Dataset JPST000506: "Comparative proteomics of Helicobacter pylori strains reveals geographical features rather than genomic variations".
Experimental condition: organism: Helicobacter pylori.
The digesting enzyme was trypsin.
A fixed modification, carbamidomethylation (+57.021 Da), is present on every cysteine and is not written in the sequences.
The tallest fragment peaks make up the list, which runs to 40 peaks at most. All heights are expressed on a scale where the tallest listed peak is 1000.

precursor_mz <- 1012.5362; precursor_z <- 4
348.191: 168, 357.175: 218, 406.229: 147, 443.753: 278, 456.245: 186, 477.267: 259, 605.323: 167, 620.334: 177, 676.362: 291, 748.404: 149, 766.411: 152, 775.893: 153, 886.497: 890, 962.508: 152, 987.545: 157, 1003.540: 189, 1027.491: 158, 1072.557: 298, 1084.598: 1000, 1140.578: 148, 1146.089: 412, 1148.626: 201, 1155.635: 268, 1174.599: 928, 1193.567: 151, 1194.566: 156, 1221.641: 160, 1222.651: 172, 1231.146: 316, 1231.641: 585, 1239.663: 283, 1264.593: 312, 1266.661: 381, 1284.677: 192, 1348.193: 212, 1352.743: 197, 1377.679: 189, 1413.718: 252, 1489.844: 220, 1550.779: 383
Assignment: VSTSVSFLISFALYAIGFGYFLLHEEAPTPLAQAGTTK
ID confidence: near certain, 99%
PTMs: none | Chemical formula: C192H288N42O54 | Calculated mass: 4046.1081 Da | Precursor mass error: +1.9 ppm | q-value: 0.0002 | Protein match: Energy transducer TonB (F7218_03460, A0A7K1NZZ1) | Location: 13-50 | Protein's organism: Helicobacter pylori | Observed mass: 4046.116 Da
What each peak is: int(SFL) 348.191 | b4-H2O 357.175 | y4 406.229 | y9++ 443.753 | b5-H2O 456.245 | y5 477.267 | y6 605.323 | y7 676.362 | y15++ 775.893 | y9 886.497 | y18++ 962.508 | y10 987.545 | b10-H2O 1003.540 | y20++ 1072.557 | y11 1084.598 | y21++ 1146.089 | y12 1155.635 | y22++ 1174.599 | b12-H2O 1221.641 | b12-H2O 13C 1222.651 | y23++ 1231.146 | y23++ 13C 1231.641 | b12 1239.663 | y24++ 1266.661 | y13 1284.677 | y25++ 1348.193 | b13 1352.743 | y14 1413.718 | y15 1550.779